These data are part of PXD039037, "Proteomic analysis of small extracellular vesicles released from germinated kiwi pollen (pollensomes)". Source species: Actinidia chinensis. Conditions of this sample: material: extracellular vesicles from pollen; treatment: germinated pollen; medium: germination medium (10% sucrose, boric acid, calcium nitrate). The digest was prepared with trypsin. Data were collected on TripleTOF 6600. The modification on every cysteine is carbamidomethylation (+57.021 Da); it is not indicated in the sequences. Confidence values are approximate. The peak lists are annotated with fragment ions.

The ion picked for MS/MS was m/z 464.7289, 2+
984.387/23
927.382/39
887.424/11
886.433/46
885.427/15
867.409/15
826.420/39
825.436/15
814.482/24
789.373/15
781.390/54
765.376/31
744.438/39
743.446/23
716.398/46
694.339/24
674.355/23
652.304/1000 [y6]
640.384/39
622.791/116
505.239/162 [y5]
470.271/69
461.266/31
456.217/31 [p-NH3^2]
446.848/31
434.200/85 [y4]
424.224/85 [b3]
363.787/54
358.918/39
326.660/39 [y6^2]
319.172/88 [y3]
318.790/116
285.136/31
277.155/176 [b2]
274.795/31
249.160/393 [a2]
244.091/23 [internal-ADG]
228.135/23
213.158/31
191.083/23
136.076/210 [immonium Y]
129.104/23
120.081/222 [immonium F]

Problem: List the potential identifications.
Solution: YLFADGSR
Chance of being right: 0.99

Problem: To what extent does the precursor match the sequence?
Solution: The m/z calculates to 464.7298, so the error is -1.9 ppm.

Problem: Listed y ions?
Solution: y3, y4, y5 and y6.

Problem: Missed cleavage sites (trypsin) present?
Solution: Zero missed sites.

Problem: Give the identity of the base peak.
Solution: That's y6 at m/z 652.304, in other words the last 6 residues (FADGSR), charge 1+.